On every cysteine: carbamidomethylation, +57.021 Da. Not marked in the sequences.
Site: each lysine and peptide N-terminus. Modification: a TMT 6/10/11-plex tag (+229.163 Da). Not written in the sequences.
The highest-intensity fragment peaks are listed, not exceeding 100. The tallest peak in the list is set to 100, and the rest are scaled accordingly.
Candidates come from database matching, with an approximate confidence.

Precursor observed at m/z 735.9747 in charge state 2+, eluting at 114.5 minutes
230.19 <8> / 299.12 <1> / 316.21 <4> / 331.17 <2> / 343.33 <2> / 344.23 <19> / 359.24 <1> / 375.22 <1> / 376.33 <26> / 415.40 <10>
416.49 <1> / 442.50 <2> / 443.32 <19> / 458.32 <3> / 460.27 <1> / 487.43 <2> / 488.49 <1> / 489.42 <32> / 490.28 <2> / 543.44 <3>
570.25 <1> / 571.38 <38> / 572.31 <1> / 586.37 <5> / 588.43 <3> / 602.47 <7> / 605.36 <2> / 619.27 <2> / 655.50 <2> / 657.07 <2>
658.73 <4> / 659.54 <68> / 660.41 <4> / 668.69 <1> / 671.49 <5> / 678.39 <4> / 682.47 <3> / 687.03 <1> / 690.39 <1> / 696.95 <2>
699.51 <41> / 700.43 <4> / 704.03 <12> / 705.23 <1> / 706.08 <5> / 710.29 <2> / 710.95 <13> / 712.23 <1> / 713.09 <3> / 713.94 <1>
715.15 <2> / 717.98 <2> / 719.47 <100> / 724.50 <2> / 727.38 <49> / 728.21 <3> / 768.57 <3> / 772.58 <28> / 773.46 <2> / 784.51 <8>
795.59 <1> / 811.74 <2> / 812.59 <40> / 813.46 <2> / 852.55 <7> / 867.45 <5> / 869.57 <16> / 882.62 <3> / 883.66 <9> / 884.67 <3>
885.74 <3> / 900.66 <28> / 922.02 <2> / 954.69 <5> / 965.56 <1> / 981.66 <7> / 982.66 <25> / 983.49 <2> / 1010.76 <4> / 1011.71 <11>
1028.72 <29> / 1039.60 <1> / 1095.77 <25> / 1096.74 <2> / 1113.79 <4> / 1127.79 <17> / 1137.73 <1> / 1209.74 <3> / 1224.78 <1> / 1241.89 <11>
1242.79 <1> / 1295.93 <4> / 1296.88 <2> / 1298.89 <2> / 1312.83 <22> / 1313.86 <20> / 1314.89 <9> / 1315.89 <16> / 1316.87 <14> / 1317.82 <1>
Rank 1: NVQQIGILK
How sure: very strong, 99%
Calculated mass: 1469.9335 Da | Bonds covered: 8 of 8 | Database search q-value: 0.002 | From protein: DNA-directed RNA polymerase, mitochondrial (POLRMT, O00411) | Location: 614-622 | Precursor neutral mass: 1469.935 Da | Order not fixed by the main ion series: none
Peak assignments: 316.21 a1 | 344.23 b1 | 376.33 y1 | 415.40 a2 | 443.32 b2 | 489.42 y2 | 490.28 y2 isotope | 543.44 a3 | 571.38 b3 | 572.31 b3 isotope | 602.47 y3 | 659.54 y4 | 660.41 y4 isotope | 671.49 a4 | 682.47 b4-NH3 | 699.51 b4 | 700.43 b4 isotope | 727.38 prec-H2O++ | 772.58 y5 | 773.46 y5 isotope | 784.51 a5 | 812.59 b5 | 813.46 b5 isotope | 852.55 b6-NH3 | 869.57 b6 | 882.62 y6-H2O | 883.66 y6-NH3 | 884.67 y6-NH3 isotope | 900.66 y6 | 954.69 a7 | 982.66 b7 | 983.49 b7 isotope | 1010.76 y7-H2O | 1011.71 y7-NH3 | 1028.72 y7 | 1095.77 b8 | 1096.74 b8 isotope | 1127.79 y8

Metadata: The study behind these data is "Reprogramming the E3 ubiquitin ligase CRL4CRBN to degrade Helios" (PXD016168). Sample organism: Homo sapiens. The sample: run type: fraction series; strain: Jurkat; material: cells; health: T-cell acute lymphoblastic leukemia cell line; time: 4 hours; tmt channels: vehicle (DMSO) x3, ALV1 1 µM, ALV2 1 µM; fraction: 13. The peptides result from digestion with trypsin. Precursors were fragmented using CID; instrument: Orbitrap Fusion Lumos. MS2 resolution: low (0.5 m/z tolerance).